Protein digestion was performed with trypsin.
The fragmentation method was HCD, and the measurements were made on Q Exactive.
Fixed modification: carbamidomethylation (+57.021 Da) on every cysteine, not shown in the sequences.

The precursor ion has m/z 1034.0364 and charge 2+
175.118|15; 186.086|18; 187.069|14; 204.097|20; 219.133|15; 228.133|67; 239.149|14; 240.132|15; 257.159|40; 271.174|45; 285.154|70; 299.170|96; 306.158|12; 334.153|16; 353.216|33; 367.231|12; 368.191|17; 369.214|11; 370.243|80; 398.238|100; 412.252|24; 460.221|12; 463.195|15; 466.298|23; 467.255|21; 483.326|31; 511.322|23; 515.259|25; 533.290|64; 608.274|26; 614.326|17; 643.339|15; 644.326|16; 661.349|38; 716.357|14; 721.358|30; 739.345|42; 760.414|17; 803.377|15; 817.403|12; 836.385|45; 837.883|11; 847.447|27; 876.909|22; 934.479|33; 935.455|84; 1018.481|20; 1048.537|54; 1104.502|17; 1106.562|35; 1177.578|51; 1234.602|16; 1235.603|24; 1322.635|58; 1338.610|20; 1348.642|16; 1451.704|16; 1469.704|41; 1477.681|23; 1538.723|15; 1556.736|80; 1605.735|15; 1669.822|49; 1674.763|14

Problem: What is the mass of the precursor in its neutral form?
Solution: With 1.00728 as the proton mass, (m/z − 1.00728) × 2 = 2066.058 Da.

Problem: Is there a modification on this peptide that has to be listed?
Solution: No.

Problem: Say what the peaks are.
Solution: 219.13 [y2] | 533.29 [y5] | 661.35 [y6] | 760.41 [y7] | 847.45 [y8] | 934.48 [y9] | 1106.56 [y11] | 1235.60 [y12] | 1322.64 [y13] | 1469.70 [y14] | 1556.74 [y15] | 1669.82 [y16] | 228.13 [b3] | 299.17 [b4] | 398.24 [b5] | 511.32 [b6] | 643.34 [y6-H2O] | 644.33 [y6-NH3] | 1451.70 [y14-H2O] | 1538.72 [y15-H2O] | 271.17 [a4] | 370.24 [a5] | 483.33 [a6] | 186.09 [int GGA] | 187.07 [int GE] | 257.16 [int QK] | 285.15 [int GGAV]

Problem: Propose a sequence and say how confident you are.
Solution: LGGAVLSFSEATSSVQKGESL - very high, 99%

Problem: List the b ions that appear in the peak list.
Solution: b3, b4, b5 and b6.

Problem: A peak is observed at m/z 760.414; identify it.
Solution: You are looking at y7 at m/z 760.414, which corresponds to the last 7 residues (VQKGESL), charge 1+.